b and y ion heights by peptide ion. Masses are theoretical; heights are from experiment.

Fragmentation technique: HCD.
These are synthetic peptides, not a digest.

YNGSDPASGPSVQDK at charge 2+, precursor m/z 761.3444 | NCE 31
1358.618 <10> "y14";
1244.575 <160> "y13";
1187.554 <50> "y12";
1100.522 <130> "y11";
985.495 <1000> "y10";
888.442 <140> "y9";
849.337 <10> "b9";
817.405 <370> "y8";
792.316 <20> "b8";
730.373 <360> "y7";
705.284 <30> "b7";
673.352 <210> "y6";
576.299 <20> "y5";
550.765 <20> "y11^2";
537.194 <130> "b5";
493.251 <140> "y10^2";
489.267 <60> "y4";
422.167 <20> "b4";
390.198 <120> "y3";
335.135 <140> "b3";
278.114 <380> "b2";
262.140 <100> "y2";
147.113 <50> "y1"

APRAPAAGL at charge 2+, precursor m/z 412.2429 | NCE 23
752.441 <20> "y8";
692.384 <700> "b8";
655.389 <30> "y7";
635.362 <1000> "b7";
564.325 <390> "b6";
493.288 <30> "b5";
428.250 <20> "y5";
396.235 <30> "b4";
376.724 <50> "y8^2";
346.696 <150> "b8^2";
325.198 <20> "b3";
318.185 <80> "b7^2";
282.666 <50> "b6^2";
260.160 <100> "y3";
189.123 <670> "y2";
169.097 <10> "b2";
132.102 <340> "y1"

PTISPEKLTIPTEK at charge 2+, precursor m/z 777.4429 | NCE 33
1456.826 <30> "y13";
1407.773 <10> "b13";
1355.778 <70> "y12";
1242.694 <210> "y11";
1155.662 <330> "y10";
1080.630 <240> "b10";
1058.609 <30> "y9";
967.546 <100> "b9";
929.567 <80> "y8";
866.498 <70> "b8";
801.472 <100> "y7";
753.414 <50> "b7";
728.917 <120> "y13^2";
688.388 <110> "y6";
678.393 <80> "y12^2";
625.319 <20> "b6";
621.851 <160> "y11^2";
587.340 <100> "y5";
578.335 <150> "y10^2";
496.277 <20> "b5";
474.256 <1000> "y4";
399.224 <220> "b4";
377.203 <100> "y3";
312.192 <100> "b3";
276.155 <120> "y2";
199.108 <420> "b2";
147.113 <140> "y1"

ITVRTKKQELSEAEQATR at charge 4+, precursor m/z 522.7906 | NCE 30
871.476 <30> "b15^2";
827.546 <10> "b7";
807.446 <280> "b14^2";
742.925 <700> "b13^2";
707.407 <480> "b12^2";
675.342 <70> "y6";
659.024 <10> "y17^3";
642.885 <150> "b11^2";
604.305 <230> "y5";
599.369 <160> "b10^2";
581.320 <20> "b15^3";
571.356 <20> "b5";
542.827 <80> "b9^2";
538.633 <80> "b14^3";
495.619 <130> "b13^3";
478.306 <20> "b8^2";
475.262 <1000> "y4";
471.940 <100> "b12^3";
470.309 <30> "b4";
428.926 <20> "b11^3";
399.915 <10> "b10^3";
347.204 <1000> "y3";
338.175 <20> "y6^2";
302.656 <30> "y5^2";
276.167 <340> "y2";
238.135 <80> "y4^2";
215.139 <80> "b2";
175.119 <200> "y1";
174.106 <10> "y3^2"

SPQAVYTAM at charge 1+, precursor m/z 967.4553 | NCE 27
880.423 <20> "y8";
818.404 <130> "b8";
783.371 <20> "y7";
747.367 <190> "b7";
646.320 <330> "b6";
485.206 <40> "y4";
483.256 <1000> "b5";
384.188 <950> "b4";
322.143 <40> "y3";
313.151 <120> "b3";
221.095 <30> "y2";
185.092 <20> "b2"

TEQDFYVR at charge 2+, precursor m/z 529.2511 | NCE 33
956.447 <80> "y7";
827.405 <1000> "y6";
699.346 <540> "y5";
584.319 <490> "y4";
474.183 <20> "b4";
437.251 <240> "y3";
414.206 <10> "y6^2";
359.156 <20> "b3";
292.663 <20> "y4^2";
274.187 <160> "y2";
231.098 <280> "b2";
175.119 <190> "y1"

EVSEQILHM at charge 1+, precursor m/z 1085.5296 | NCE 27
936.479 <820> "b8";
857.419 <150> "y7";
799.420 <390> "b7";
686.336 <700> "b6";
573.251 <420> "b5";
513.285 <270> "y4";
445.193 <70> "b4";
400.201 <510> "y3";
287.117 <1000> "y2"